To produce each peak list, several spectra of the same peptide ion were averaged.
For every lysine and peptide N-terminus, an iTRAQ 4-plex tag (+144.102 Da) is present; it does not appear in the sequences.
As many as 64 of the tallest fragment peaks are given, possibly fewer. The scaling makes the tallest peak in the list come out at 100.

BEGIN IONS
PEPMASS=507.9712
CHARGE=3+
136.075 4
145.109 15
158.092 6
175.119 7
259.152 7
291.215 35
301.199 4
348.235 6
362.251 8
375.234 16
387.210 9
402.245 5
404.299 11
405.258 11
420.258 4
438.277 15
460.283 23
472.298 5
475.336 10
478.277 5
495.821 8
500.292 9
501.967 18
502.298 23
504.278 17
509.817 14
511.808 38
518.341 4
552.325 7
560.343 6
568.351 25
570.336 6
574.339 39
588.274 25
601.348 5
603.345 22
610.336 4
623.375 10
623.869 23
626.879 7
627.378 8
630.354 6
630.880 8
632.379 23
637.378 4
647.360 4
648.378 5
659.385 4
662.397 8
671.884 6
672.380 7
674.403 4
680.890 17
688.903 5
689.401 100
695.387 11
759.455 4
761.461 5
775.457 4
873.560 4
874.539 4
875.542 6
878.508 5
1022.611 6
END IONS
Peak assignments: 175.119 = y1 +R; 375.234 = y3 +IS; 504.278 = y4 +E; 603.345 = y5 +V; 875.542 = y6 +K; 438.277 = y6²⁺; 1022.611 = y7 +F; 511.808 = y7²⁺; 568.351 = y8²⁺ +I; 632.379 = y9²⁺ +Q; 259.152 = b1 +N; 387.210 = b2 +Q; 500.292 = b3 +I; 647.360 = b4 +F; 460.283 = b5²⁺ +K; 509.817 = b6²⁺ +V; 574.339 = b7²⁺ +E; 630.880 = b8²⁺ +I; 674.403 = b9²⁺ +S; 158.092 = y1-NH3; 623.375 = y9-H2O²⁺; 623.869 = y9-NH3²⁺; 472.298 = a3; 501.967 = parent-H2O³⁺; 502.298 = parent-NH3³⁺; 761.461 = parent²⁺; 648.378 = int(FKVE); 145.109 = tag ion
Candidate: NQIFKVEISR (very strong, 99%)
Mods: only the fixed ones; Molecular formula: C63[13C]6H116N18[15N]2O18; Calculated mass: 1520.8918 Da; Bonds covered: 9 of 9

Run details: The sample was obtained from Plasmodium falciparum. Which fragmentation method? HCD.